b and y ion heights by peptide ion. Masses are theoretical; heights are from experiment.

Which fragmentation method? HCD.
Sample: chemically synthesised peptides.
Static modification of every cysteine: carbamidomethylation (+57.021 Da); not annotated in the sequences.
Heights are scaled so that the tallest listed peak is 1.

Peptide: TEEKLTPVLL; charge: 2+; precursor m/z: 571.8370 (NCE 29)
132.102 / 0.17 (y1+)
231.098 / 0.12 (b2+)
245.186 / 0.46 (y2+)
360.140 / 0.03 (b3+)
400.213 / 0.17 (b7++)
441.307 / 0.09 (y4+)
449.748 / 0.10 (b8++)
506.290 / 0.05 (b9++)
542.355 / 0.02 (y5+)
601.319 / 0.07 (b5+)
655.439 / 0.01 (y6+)
702.367 / 0.24 (b6+)
783.534 / 0.02 (y7+)
799.420 / 0.02 (b7+)
898.488 / 1.00 (b8+)
912.576 / 0.11 (y8+)
1011.572 / 0.20 (b9+)

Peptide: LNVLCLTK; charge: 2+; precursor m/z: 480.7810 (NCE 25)
147.113 / 0.07 (y1+)
228.134 / 0.91 (b2+)
248.160 / 0.11 (y2+)
317.683 / 0.01 (y5++)
327.203 / 0.21 (b3+)
361.245 / 0.07 (y3+)
367.217 / 0.04 (y6++)
424.239 / 0.02 (y7++)
440.287 / 0.01 (b4+)
521.275 / 0.52 (y4+)
600.317 / 0.02 (b5+)
634.359 / 0.77 (y5+)
733.428 / 1.00 (y6+)
847.471 / 0.52 (y7+)

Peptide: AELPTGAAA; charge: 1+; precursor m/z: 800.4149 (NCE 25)
161.092 / 0.01 (y2+)
201.087 / 0.02 (b2+)
289.151 / 0.01 (y4+)
314.171 / 0.04 (b3+)
390.198 / 0.01 (y5+)
411.224 / 0.02 (b4+)
487.251 / 1.00 (y6+)
512.271 / 0.04 (b5+)
569.293 / 0.06 (b6+)
600.335 / 0.19 (y7+)
640.330 / 0.35 (b7+)
711.367 / 0.28 (b8+)
729.378 / 0.01 (y8+)

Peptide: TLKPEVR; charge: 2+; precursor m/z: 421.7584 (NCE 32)
175.119 / 0.09 (y1+)
215.139 / 0.04 (b2+)
250.645 / 0.03 (y4++)
274.187 / 0.10 (y2+)
314.692 / 0.15 (y5++)
371.235 / 0.01 (y6++)
403.230 / 0.02 (y3+)
500.283 / 1.00 (y4+)
569.329 / 0.01 (b5+)
628.378 / 0.32 (y5+)
741.462 / 0.01 (y6+)

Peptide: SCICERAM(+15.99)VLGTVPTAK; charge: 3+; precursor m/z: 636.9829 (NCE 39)
147.113 / 0.24 (y1+)
218.150 / 0.33 (y2+)
248.070 / 0.70 (b2+)
319.198 / 0.13 (y3+)
361.154 / 0.04 (b3+)
403.668 / 0.03 (b6++)
416.250 / 1.00 (y4+)
439.186 / 0.03 (b7++)
515.319 / 0.05 (y5+)
673.388 / 0.21 (y7+)
694.882 / 0.03 (y13++)
774.897 / 0.10 (y14++)
786.472 / 0.08 (y8+)
806.328 / 0.03 (b6+)
831.439 / 0.04 (y15++)
1024.401 / 0.05 (b8+)

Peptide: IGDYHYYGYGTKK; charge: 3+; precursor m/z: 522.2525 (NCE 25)
147.113 / 0.02 (y1+)
171.113 / 0.03 (b2+)
217.142 / 0.01 (y4++)
275.208 / 0.01 (y2+)
286.140 / 0.01 (b3+)
293.635 / 0.01 (b5++)
298.674 / 0.01 (y5++)
327.184 / 0.01 (y6++)
375.166 / 0.01 (b6++)
376.255 / 0.01 (y3+)
408.716 / 0.01 (y7++)
433.277 / 0.02 (y4+)
456.698 / 0.01 (b7++)
490.248 / 0.01 (y8++)
558.777 / 0.03 (y9++)
586.262 / 0.02 (b5+)
596.340 / 0.01 (y5+)
640.309 / 0.09 (y10++)
653.362 / 0.04 (y6+)
697.822 / 0.14 (y11++)
709.822 / 0.01 (b12++)
726.333 / 1.00 (y12++)
749.325 / 0.01 (b6+)
816.425 / 0.04 (y7+)
912.389 / 0.01 (b7+)
969.410 / 0.01 (b8+)
979.488 / 0.03 (y8+)
1116.547 / 0.01 (y9+)
1132.473 / 0.01 (b9+)
1290.543 / 0.01 (b11+)

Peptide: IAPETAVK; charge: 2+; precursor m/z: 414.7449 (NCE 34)
147.113 / 0.29 (y1+)
185.128 / 0.37 (b2+)
246.181 / 0.16 (y2+)
282.181 / 0.01 (b3+)
317.218 / 0.14 (y3+)
322.684 / 1.00 (y6++)
358.203 / 0.02 (y7++)
418.266 / 0.49 (y4+)
547.309 / 0.38 (y5+)
644.361 / 0.89 (y6+)
715.398 / 0.19 (y7+)

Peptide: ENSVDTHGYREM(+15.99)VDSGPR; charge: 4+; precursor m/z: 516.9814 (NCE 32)
175.119 / 0.08 (y1+)
244.093 / 0.04 (b2+)
272.172 / 0.04 (y2+)
329.193 / 0.05 (y3+)
416.225 / 0.35 (y4+)
473.886 / 0.43 (y12+++)
507.569 / 0.36 (y13+++)
531.252 / 0.08 (y5+)
531.753 / 0.04 (y9++)
545.911 / 1.00 (y14+++)
578.934 / 0.23 (y15+++)
607.944 / 0.42 (y16+++)
613.285 / 0.12 (y10++)
630.321 / 0.08 (y6+)
641.796 / 0.59 (y11++)
645.959 / 0.04 (y17+++)
710.325 / 0.17 (y12++)
760.849 / 0.08 (y13++)
818.363 / 0.19 (y14++)

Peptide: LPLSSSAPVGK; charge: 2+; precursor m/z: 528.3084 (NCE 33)
147.113 / 0.16 (y1+)
204.134 / 0.22 (y2+)
211.144 / 0.65 (b2+)
324.228 / 0.07 (b3+)
400.255 / 0.37 (y4+)
411.260 / 0.03 (b4+)
423.240 / 0.02 (y9++)
471.293 / 0.08 (y5+)
471.766 / 1.00 (y10++)
558.325 / 0.09 (y6+)
645.357 / 0.26 (y7+)
656.361 / 0.05 (b7+)
732.389 / 0.81 (y8+)
845.473 / 0.45 (y9+)
942.525 / 0.15 (y10+)

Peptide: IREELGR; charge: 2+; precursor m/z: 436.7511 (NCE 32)
175.119 / 0.47 (y1+)
232.140 / 0.12 (y2+)
264.642 / 0.03 (b4++)
270.192 / 0.15 (b2+)
345.224 / 0.47 (y3+)
380.209 / 0.22 (y6++)
399.235 / 0.09 (b3+)
474.267 / 0.27 (y4+)
528.278 / 0.63 (b4+)
603.310 / 1.00 (y5+)
641.362 / 0.27 (b5+)
698.383 / 0.43 (b6+)

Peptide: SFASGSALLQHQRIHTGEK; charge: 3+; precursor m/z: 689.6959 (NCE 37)
147.113 / 0.57 (y1+)
235.108 / 1.00 (b2+)
306.145 / 0.13 (b3+)
333.177 / 0.31 (y3+)
434.225 / 0.54 (y4+)
571.283 / 0.16 (y5+)
617.326 / 0.15 (y10++)
673.868 / 0.17 (y11++)
684.367 / 0.14 (y6+)
837.955 / 0.15 (y15++)
881.471 / 0.34 (y16++)
916.990 / 0.26 (y17++)
968.527 / 0.24 (y8+)
1105.586 / 0.35 (y9+)
1233.645 / 0.19 (y10+)

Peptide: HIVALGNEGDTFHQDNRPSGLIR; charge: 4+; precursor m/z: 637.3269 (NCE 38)
175.119 / 0.46 (y1+)
251.150 / 0.89 (b2+)
288.203 / 0.02 (y2+)
321.700 / 0.02 (y6++)
350.219 / 0.23 (b3+)
401.287 / 0.02 (y3+)
417.727 / 0.02 (b8++)
421.256 / 0.41 (b4+)
431.565 / 0.17 (y11+++)
446.238 / 0.02 (b9++)
456.772 / 1.00 (y8++)
458.309 / 0.03 (y4+)
480.588 / 0.02 (y12+++)
507.248 / 0.02 (b14+++)
514.286 / 0.12 (y9++)
534.340 / 0.16 (b5+)
545.341 / 0.03 (y5+)
552.613 / 0.03 (y14+++)
571.620 / 0.06 (y15+++)
578.315 / 0.38 (y10++)
591.361 / 0.16 (b6+)
614.634 / 0.02 (y16+++)
642.393 / 0.33 (y6+)
646.845 / 0.57 (y11++)
652.649 / 0.02 (y17+++)
671.656 / 0.06 (y18+++)
705.404 / 0.12 (b7+)
709.351 / 0.04 (y19+++)
720.379 / 0.27 (y12++)
760.368 / 0.03 (b14++)
770.903 / 0.48 (y13++)
828.416 / 0.15 (y14++)
834.447 / 0.03 (b8+)
856.927 / 0.52 (y15++)
891.468 / 0.02 (b9+)
912.537 / 0.12 (y8+)
921.448 / 0.18 (y16++)
978.470 / 0.12 (y17++)
1006.495 / 0.04 (b10+)
1006.980 / 0.32 (y18++)
1063.522 / 0.14 (y19++)
1099.041 / 0.06 (y20++)

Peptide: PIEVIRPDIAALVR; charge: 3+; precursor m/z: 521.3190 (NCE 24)
175.119 / 0.02 (y1+)
211.144 / 0.22 (b2+)
274.187 / 0.01 (y2+)
340.187 / 0.05 (b3+)
354.724 / 0.03 (b6++)
439.255 / 0.03 (b4+)
458.309 / 0.01 (y4+)
460.764 / 0.03 (b8++)
505.809 / 0.03 (y9++)
517.306 / 0.01 (b9++)
529.346 / 0.01 (y5+)
552.824 / 0.01 (b10++)
562.351 / 0.09 (y10++)
588.343 / 0.01 (b11++)
611.885 / 0.15 (y11++)
642.430 / 0.02 (y6+)
676.406 / 1.00 (y12++)
732.948 / 0.25 (y13++)
854.509 / 0.02 (y8+)